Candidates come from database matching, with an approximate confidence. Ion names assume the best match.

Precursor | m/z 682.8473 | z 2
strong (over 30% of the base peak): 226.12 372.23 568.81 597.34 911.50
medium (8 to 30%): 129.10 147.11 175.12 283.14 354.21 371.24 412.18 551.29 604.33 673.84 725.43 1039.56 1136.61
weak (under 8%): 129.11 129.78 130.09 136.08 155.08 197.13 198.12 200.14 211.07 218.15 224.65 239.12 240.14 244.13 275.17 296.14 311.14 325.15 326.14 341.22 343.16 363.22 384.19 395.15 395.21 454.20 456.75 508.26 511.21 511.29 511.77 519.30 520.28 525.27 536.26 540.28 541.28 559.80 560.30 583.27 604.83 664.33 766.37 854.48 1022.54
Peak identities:
175.12: y1 +R
371.24: y3 +PV
597.34: y5 +PE
725.43: y6 +K
363.22: y6++
854.48: y7 +E
911.50: y8 +G
1039.56: y9 +Q
520.28: y9++
1136.61: y10 +P
568.81: y10++
604.33: y11++ +A
326.14: b3 +[Formyl]-EAP
454.20: b4 +Q
354.21: y3-NH3
1022.54: y9-NH3
511.77: y9-NH3++
559.80: y10-H2O++
560.30: y10-NH3++
211.07: b2-H2O
673.84: p-H2O++
197.13: internal-PV
198.12: internal-PQ-CO
226.12: internal-PQ
283.14: internal-PQG
412.18: internal-PQGE
540.28: internal-PQGEK
129.11: immonium R
Candidate: [Formyl]-EAPQGEKPEPVR, probability 0.85 or another sequence or form, probability 0.15
Error: +5.0 ppm
Share of listed intensity explained: 65%
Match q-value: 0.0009
Precursor neutral mass: 1363.680 Da
Order taken from the database: P8-E9, P10-V11

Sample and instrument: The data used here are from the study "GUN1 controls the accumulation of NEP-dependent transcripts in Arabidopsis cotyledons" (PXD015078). The sample was obtained from Arabidopsis thaliana. Experimental condition: strain: Col-0; genotype: wild type; material: seedlings (cotyledons); treatment: lincomycin; time: 6 days after sowing; extract: soluble protein fraction. Cleavage enzyme: trypsin. What were the spectra measured on? Q Exactive.